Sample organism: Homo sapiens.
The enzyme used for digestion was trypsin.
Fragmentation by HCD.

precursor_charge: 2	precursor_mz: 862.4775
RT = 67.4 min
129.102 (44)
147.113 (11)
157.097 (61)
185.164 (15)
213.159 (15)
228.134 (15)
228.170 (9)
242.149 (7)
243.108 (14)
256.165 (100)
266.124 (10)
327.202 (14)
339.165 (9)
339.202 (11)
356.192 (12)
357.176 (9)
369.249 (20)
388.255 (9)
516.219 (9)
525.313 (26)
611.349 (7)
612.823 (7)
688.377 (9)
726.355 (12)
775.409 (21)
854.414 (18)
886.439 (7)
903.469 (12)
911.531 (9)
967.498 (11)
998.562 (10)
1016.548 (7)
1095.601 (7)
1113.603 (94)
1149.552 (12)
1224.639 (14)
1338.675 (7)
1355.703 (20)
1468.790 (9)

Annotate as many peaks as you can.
{"a(1)": 129.102, "y(1)": 147.113, "b(1)": 157.097, "VL-CO internal": 185.164, "VL internal": 213.159, "LN internal": 228.134, "a(2)": 228.170, "LQ internal": 242.149, "NQ internal": 243.108, "b(2)": 256.165, "HQ internal": 266.124, "VLN internal": 327.202, "QPL internal": 339.202, "LNQ internal": 356.192, "b(3)": 369.249, "y(3)": 388.255, "QSYH internal": 516.219, "y(4)": 525.313, "b(5)": 611.349, "y(10)-NH3++": 612.823, "y(5)": 688.377, "PLQSYH internal": 726.355, "y(6)": 775.409, "y(7)-NH3": 886.439, "y(7)": 903.469, "y(8)": 1016.548, "y(9)-H2O": 1095.601, "y(9)": 1113.603, "y(10)-NH3": 1224.639, "y(11)-NH3": 1338.675, "y(11)": 1355.703, "y(12)": 1468.790}

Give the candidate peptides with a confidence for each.
[Carbamyl]-LVLNQPLQSYHQLK, very high, 99%

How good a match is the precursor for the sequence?
Error in ppm: -0.7 (calculated m/z 862.4781).

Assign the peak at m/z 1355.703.
Identity of m/z 1355.703: y(11) - the last 11 residues (NQPLQSYHQLK), charge 1+.

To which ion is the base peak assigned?
m/z 256.165 is due to b(2), that is, the first 2 residues (LV), charge 1+.